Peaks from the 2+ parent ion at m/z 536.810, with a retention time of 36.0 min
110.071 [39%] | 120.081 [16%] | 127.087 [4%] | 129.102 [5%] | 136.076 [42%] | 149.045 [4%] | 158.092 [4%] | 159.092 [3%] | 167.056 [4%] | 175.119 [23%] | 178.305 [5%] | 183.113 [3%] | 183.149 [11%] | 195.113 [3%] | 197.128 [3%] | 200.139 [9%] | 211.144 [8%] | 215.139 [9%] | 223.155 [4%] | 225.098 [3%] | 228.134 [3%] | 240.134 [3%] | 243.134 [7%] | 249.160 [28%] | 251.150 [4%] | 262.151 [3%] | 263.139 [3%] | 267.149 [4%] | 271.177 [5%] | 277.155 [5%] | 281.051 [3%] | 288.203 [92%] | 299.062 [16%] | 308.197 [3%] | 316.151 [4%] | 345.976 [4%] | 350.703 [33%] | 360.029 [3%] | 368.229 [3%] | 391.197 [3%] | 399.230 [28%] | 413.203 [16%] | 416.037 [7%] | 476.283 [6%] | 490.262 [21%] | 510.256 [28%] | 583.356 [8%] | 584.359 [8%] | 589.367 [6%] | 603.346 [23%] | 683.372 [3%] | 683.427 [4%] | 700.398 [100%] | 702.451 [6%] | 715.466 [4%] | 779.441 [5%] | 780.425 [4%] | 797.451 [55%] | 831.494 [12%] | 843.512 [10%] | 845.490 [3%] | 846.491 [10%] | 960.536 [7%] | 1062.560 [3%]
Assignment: NLYVPTPLR
ID confidence: fairly confident
Also possible: none close
Elemental formula: C50H81N13O13
Theoretical neutral mass: 1071.6077 Da
Bonds covered: 5 of 8
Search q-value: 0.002
Protein: Echinoderm microtubule-associated protein-like 2 (O3P69_016056, A0AAW0T9S6)
Protein positions: 314-322
Order taken from the database: N1-L2, P5-P7
Annotation:
175.119,y1
288.203,y2
583.356,y5
845.490,y7
228.134,b2
391.197,b3
490.262,b4
158.092,y1-NH3
271.177,y2-NH3
368.229,y3-NH3
200.139,a2
136.076,Y immonium

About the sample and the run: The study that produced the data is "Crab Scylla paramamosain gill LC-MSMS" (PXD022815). Material from Scylla paramamosain was analysed. The protease used was trypsin. Note that the data were acquired on Orbitrap Fusion Lumos with HCD fragmentation.